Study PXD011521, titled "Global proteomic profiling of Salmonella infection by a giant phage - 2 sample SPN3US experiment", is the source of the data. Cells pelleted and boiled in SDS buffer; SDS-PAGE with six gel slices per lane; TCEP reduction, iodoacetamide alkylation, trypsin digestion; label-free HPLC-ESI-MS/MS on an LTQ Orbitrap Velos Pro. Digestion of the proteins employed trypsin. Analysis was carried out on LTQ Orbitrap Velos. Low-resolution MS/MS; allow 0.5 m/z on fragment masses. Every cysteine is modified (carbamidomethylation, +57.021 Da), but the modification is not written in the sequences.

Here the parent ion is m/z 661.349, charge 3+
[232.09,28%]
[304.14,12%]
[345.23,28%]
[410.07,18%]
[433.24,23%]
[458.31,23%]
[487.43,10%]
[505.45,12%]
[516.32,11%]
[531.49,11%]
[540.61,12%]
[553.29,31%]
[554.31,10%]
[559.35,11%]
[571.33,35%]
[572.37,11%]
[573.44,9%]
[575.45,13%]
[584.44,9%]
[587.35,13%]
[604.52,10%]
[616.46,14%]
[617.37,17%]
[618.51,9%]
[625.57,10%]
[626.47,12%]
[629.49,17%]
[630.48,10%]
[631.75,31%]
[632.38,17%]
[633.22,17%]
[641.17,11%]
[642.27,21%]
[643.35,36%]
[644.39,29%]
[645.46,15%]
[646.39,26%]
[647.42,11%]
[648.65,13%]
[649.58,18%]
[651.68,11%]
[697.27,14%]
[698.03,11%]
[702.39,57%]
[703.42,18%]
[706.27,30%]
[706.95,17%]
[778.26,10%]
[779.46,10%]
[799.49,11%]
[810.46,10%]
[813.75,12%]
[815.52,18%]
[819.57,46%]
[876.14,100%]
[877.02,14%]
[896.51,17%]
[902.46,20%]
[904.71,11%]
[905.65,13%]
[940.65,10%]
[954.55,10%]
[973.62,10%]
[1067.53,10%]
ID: ENIAE(me)PDILASLDELIGR
ID confidence: moderate, 80%
Alternative assignments: E(me)NIAEPDILASLDELIGR [very low, 5%]
The peaks do not settle the modification site.
Assignments for the first candidate:
[232.09,28%] = y2
[304.14,12%] = unknown
[345.23,28%] = y3
[410.07,18%] = unknown
[433.24,23%] = unknown
[458.31,23%] = y4
[487.43,10%] = y9 2+
[505.45,12%] = b9 2+
[516.32,11%] = unknown
[531.49,11%] = unknown
[540.61,12%] = unknown
[553.29,31%] = b5-H2O
[554.31,10%] = b5-H2O isotope
[559.35,11%] = unknown
[571.33,35%] = b5
[572.37,11%] = b5 isotope
[573.44,9%] = unknown
[575.45,13%] = b11-H2O 2+
[584.44,9%] = b11 2+
[587.35,13%] = y5
[604.52,10%] = unknown
[616.46,14%] = unknown
[617.37,17%] = unknown
[618.51,9%] = unknown
[625.57,10%] = unknown
[626.47,12%] = unknown
[629.49,17%] = unknown
[630.48,10%] = unknown
[631.75,31%] = b12-H2O 2+
[632.38,17%] = unknown
[633.22,17%] = unknown
[641.17,11%] = unknown
[642.27,21%] = unknown
[643.35,36%] = unknown
[644.39,29%] = unknown
[645.46,15%] = unknown
[646.39,26%] = unknown
[647.42,11%] = unknown
[648.65,13%] = unknown
[649.58,18%] = unknown
[651.68,11%] = unknown
[697.27,14%] = unknown
[698.03,11%] = unknown
[702.39,57%] = y6
[703.42,18%] = y6 isotope
[706.27,30%] = y13 2+
[706.95,17%] = unknown
[778.26,10%] = y14 2+
[779.46,10%] = unknown
[799.49,11%] = unknown
[810.46,10%] = b15-H2O 2+
[813.75,12%] = y15 2+
[815.52,18%] = y7
[819.57,46%] = b15 2+
[876.14,100%] = b16 2+
[877.02,14%] = unknown
[896.51,17%] = b8
[902.46,20%] = y8
[904.71,11%] = b17 2+
[905.65,13%] = unknown
[940.65,10%] = unknown
[954.55,10%] = unknown
[973.62,10%] = y9
[1067.53,10%] = unknown